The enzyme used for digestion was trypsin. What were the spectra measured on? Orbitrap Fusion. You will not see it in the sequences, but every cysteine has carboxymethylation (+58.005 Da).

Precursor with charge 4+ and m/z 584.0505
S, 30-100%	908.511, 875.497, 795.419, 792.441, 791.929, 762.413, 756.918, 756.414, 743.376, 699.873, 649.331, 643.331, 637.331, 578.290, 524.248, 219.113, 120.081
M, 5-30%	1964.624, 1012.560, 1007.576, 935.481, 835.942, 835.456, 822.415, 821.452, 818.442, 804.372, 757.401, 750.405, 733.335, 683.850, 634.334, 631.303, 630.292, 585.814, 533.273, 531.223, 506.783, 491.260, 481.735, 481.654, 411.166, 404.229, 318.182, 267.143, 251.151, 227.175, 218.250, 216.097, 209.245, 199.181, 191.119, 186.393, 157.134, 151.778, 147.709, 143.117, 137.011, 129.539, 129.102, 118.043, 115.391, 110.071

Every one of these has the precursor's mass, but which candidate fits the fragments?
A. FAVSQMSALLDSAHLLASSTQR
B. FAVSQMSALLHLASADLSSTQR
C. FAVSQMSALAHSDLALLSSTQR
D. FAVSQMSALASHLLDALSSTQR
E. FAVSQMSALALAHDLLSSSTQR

Result: A, FAVSQMSALLDSAHLLASSTQR. Matched b and y ions per candidate: 17 for A, 12 for B, 12 for C, 12 for D and 11 for E.

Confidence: 99%
Assigned peaks: imm. H at 110.071 | imm. F at 120.081 | a2 at 191.119 | internal LL-CO at 199.181 | internal SQ at 216.097 | b2 at 219.113 | internal LL at 227.175 | internal HL at 251.151 | b3 at 318.182 | y3 at 404.229 | internal DSAH at 411.166 | y4 at 491.260 | y9(2+) at 506.783 | b5 at 533.273 | y5 at 578.290 | y11(2+) at 585.814 | y12-H2O(2+) at 634.334 | y12(2+) at 643.331 | y6 at 649.331 | y13(2+) at 699.873 | b7-H2O at 733.335 | y14(2+) at 756.414 | y14(2+) iso1 at 756.918 | y7 at 762.413 | y15(2+) at 791.929 | b8-H2O at 804.372 | y16(2+) at 835.456 | y8 at 875.497 | y9 at 1012.560